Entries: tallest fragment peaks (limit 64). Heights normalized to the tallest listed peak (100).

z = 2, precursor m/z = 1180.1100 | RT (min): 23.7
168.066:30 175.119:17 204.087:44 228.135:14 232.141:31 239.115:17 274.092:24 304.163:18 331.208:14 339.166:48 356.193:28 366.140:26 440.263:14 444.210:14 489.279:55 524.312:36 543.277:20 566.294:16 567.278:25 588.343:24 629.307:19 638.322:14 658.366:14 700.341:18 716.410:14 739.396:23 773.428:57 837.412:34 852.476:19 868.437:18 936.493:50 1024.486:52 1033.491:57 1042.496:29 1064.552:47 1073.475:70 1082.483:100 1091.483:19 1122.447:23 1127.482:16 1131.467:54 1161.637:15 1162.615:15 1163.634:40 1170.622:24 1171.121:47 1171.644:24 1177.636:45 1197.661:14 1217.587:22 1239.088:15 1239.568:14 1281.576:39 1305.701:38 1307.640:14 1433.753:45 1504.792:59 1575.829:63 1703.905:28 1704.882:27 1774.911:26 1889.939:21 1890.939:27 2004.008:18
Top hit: QVQLDAQAAQQLQYGGAVGTVGR via the M+1 peak - 80%; alternatively QVQLDAQ[Deamidated]AAQQLQYGGAVGTVGR - 10%
From protein: Toll-interacting protein (TOLLIP, Q9H0E2); Precursor neutral mass: 2358.205 Da (M+1 peak)
Explained peaks (best match):
y1: 175.119
y2: 232.141
y3: 331.208
y5: 489.279
y6: 588.343
y8: 716.410
y9: 773.428
y10: 936.493
y11: 1064.552
y12: 1177.636
y13: 1305.701
y14: 1433.753
y15: 1504.792
y16: 1575.829
y18: 1774.911
y19: 1889.939
b2: 228.135
b3: 356.193
b3-NH3: 339.166
b5-H2O: 566.294
b5-NH3: 567.278
b6-NH3: 638.322
b8-NH3: 837.412
y19 iso1: 1890.939

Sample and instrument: The specimen is from Homo sapiens. Recorded for this sample: strain: HEK293T; material: virus-like particles; genotype: GAG-A20 (TNFAIP3) bait; treatment: TNF stimulation. Digestion of the proteins employed trypsin. Fragmentation type: HCD.